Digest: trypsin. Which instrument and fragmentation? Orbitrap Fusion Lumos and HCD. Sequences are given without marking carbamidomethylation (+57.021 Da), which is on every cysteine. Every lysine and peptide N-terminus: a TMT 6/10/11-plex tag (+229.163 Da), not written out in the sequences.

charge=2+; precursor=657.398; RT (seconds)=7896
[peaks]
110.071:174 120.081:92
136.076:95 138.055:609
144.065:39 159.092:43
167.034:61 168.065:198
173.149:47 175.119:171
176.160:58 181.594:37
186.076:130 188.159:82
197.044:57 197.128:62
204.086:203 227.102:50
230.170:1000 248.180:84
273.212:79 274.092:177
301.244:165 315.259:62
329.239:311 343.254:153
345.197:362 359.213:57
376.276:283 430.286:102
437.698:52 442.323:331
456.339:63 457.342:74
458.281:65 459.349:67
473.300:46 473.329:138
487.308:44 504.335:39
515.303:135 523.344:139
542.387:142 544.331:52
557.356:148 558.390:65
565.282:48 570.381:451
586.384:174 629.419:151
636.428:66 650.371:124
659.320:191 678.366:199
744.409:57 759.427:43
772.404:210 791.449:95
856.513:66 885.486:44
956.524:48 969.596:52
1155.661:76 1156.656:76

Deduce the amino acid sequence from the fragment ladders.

The precursor is at m/z 657.398, its charge is 2+, and its neutral mass is 1312.781 Da.

y series, read from the C-terminus, starting from water plus a proton (19.018):
y1 376.276: +357.258 = K(+229.16)
y2 523.344: +147.068 = F
y3 636.428: +113.084 = L/I
y5 856.513: +220.085 = a gap consistent with G + Y
y6 969.596: +113.083 = L/I
The gap from the last y ion to the whole peptide (MH+) is 344.19, which corresponds to D with the terminal +229.16

b ions in order from the N-terminus, measured from a proton (1.007):
b1 345.197: +344.190 = D with the terminal +229.16
b2 458.281: +113.084 = L/I
b3 515.303: +57.022 = G
b4 678.366: +163.063 = Y
b5 791.449: +113.083 = L/I
How far from the last b ion to MH+ minus water? 504.33 = a gap consistent with F + K(+229.16)

With a calculated mass of 1312.780 Da, DIGYIFK is the matched peptide. Caveat: nothing in these steps tells L from I.

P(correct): 99%
Fragment annotation:
120.081	imm F
136.076	imm Y
230.170	intact tag
345.197	b1
376.276	y1
430.286	a2
458.281	b2
487.308	a3
515.303	b3
523.344	y2
636.428	y3
650.371	a4
678.366	b4
791.449	b5
856.513	y5
969.596	y6